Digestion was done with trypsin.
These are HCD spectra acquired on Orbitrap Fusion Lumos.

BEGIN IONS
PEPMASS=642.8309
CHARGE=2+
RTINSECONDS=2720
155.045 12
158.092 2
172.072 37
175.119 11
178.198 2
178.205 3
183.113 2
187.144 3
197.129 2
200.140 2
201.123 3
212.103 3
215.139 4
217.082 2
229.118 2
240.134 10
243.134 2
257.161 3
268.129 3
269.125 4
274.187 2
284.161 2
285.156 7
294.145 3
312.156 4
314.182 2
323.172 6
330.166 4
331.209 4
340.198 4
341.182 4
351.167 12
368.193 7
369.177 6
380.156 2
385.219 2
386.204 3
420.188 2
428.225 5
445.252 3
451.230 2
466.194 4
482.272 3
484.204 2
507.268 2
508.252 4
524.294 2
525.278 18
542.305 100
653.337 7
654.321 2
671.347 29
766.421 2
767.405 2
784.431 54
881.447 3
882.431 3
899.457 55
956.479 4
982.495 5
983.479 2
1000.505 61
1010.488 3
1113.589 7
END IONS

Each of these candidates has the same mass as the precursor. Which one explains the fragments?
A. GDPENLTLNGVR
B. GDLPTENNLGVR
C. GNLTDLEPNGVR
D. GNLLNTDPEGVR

C
The b and y ions that match come to 4 for A, 3 for B, 13 for C and 7 for D.

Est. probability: 99%
Peaks accounted for: b2-NH3 = 155.045 | y1-NH3 = 158.092 | b2 = 172.072 | y1 = 175.119 | internal-LT-CO = 187.144 | internal-LT-H2O = 197.129 | internal-DL-CO = 201.123 | internal-PN = 212.103 | internal-LT = 215.139 | internal-TD = 217.082 | internal-DL = 229.118 | internal-LE = 243.134 | a3 = 257.161 | b3-NH3 = 268.129 | internal-PNG = 269.125 | y2 = 274.187 | b3 = 285.156 | internal-LTD-H2O = 312.156 | y3-NH3 = 314.182 | internal-LTD = 330.166 | y3 = 331.209 | b4-H2O = 368.193 | b4-NH3 = 369.177 | b4 = 386.204 | y4-NH3 = 428.225 | y4 = 445.252 | b5-NH3 = 484.204 | y5-NH3 = 525.278 | y5 = 542.305 | y6-H2O = 653.337 | y6-NH3 = 654.321 | y6 = 671.347 | y7-H2O = 766.421 | y7-NH3 = 767.405 | y7 = 784.431 | y8-H2O = 881.447 | y8-NH3 = 882.431 | y8 = 899.457 | y9-H2O = 982.495 | y9-NH3 = 983.479 | y9 = 1000.505 | y10 = 1113.589